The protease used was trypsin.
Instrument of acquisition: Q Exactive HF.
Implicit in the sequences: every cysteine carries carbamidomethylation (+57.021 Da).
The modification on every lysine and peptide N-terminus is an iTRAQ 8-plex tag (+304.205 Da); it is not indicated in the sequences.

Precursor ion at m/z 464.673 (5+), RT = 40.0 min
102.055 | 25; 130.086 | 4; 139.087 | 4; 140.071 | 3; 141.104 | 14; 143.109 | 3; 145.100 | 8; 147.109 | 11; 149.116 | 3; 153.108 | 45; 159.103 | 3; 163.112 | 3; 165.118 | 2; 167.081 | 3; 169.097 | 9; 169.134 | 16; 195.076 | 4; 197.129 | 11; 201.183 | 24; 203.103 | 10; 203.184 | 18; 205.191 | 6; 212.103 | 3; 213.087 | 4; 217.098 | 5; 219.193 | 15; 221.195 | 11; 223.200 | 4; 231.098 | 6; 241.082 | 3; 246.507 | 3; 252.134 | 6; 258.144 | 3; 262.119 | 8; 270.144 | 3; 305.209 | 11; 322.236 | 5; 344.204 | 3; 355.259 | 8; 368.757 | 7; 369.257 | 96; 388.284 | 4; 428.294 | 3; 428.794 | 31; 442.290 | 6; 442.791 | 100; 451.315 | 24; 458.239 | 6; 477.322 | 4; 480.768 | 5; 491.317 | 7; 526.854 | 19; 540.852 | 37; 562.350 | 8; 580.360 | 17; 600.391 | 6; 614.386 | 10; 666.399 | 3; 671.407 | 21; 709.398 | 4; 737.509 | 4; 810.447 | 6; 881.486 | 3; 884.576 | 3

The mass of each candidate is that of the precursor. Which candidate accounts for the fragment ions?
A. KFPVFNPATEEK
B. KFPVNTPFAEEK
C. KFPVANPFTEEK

KFPVFNPATEEK, listed as A. Count the b and y ions that match: 13 for A, 9 for B and 10 for C.

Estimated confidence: secure
Explained peaks: 102.055 -> E immonium, 169.097 -> internal PA, 169.134 -> internal PV-CO, 197.129 -> internal PV, 203.103 -> internal TE-CO, 212.103 -> internal NP, 213.087 -> internal TE-H2O, 231.098 -> internal TE, 252.134 -> internal PAT-H2O, 262.119 -> internal FN, 270.144 -> internal PAT, 305.209 -> cleaved tag, 369.257 -> b1++, 442.791 -> b2++, 451.315 -> y1, 458.239 -> internal PVFN, 480.768 -> y6-H2O++, 491.317 -> b3++, 540.852 -> b4++, 562.350 -> y2-H2O, 580.360 -> y2, 614.386 -> b5++, 671.407 -> b6++, 709.398 -> y3, 737.509 -> b1, 810.447 -> y4, 881.486 -> y5, 884.576 -> b2